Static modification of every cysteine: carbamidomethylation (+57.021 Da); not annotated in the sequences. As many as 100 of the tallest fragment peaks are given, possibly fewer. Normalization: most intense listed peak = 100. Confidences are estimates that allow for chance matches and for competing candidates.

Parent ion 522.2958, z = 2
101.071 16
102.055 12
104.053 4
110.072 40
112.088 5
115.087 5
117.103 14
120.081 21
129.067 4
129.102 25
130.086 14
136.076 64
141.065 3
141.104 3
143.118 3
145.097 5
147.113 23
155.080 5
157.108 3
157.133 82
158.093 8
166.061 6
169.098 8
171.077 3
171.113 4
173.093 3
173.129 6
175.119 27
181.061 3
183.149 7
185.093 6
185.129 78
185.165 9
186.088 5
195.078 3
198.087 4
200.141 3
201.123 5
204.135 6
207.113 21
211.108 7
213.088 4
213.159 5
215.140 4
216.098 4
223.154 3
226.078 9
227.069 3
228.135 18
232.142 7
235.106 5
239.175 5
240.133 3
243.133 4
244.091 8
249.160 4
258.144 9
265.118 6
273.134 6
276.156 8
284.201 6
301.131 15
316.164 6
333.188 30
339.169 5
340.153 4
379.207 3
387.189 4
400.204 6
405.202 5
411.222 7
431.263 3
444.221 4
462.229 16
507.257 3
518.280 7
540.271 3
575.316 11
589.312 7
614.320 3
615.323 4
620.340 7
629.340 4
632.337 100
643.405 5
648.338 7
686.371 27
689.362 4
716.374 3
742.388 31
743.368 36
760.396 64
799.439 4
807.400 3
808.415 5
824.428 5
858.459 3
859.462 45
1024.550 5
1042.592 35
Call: ALVQGLETGR
Conf.: 99%
Modifications: none
Chemical formula: C44H78N14O15
Precursor error: -0.1 ppm
Share of listed intensity explained: 52%
Backbone bonds with an ion: 8 of 9
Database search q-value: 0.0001
From protein: Glypican-2 (Gpc2, P51653)
Protein positions: 226-235
Measured neutral mass: 1042.577 Da
Fragment matches: {"101.071": "immonium Q", "102.055": "immonium E", "112.088": "immonium R-NH3", "143.118": "int GL-CO", "157.108": "y1-H2O", "157.133": "a2", "158.093": "y1-NH3", "171.113": "int GL", "175.119": "y1", "185.129": "b2", "185.165": "int LV-CO", "186.088": "int QG", "200.141": "int VQ-CO", "213.159": "int LV", "215.140": "int LE-CO", "228.135": "int VQ", "232.142": "y2", "243.133": "int LE", "284.201": "b3", "316.164": "y3-NH3", "333.188": "y3", "444.221": "y4-H2O", "462.229": "y4", "575.316": "y5", "614.320": "y6-H2O", "632.337": "y6", "742.388": "y7-H2O", "743.368": "y7-NH3", "760.396": "y7", "859.462": "y8"}

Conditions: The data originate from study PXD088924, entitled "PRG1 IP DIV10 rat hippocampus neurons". Organism: Rattus norvegicus. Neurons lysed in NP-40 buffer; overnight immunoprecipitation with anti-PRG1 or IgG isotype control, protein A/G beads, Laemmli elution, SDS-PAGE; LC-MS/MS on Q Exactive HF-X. Experimental condition: material: primary hippocampal neurons, immunoprecipitate; time: 10 days in vitro. Proteins were digested with trypsin. Spectra were acquired on Q Exactive HF-X. Peaks come from MaxQuant's processed lists, in which most multiply charged fragments are given as 1+.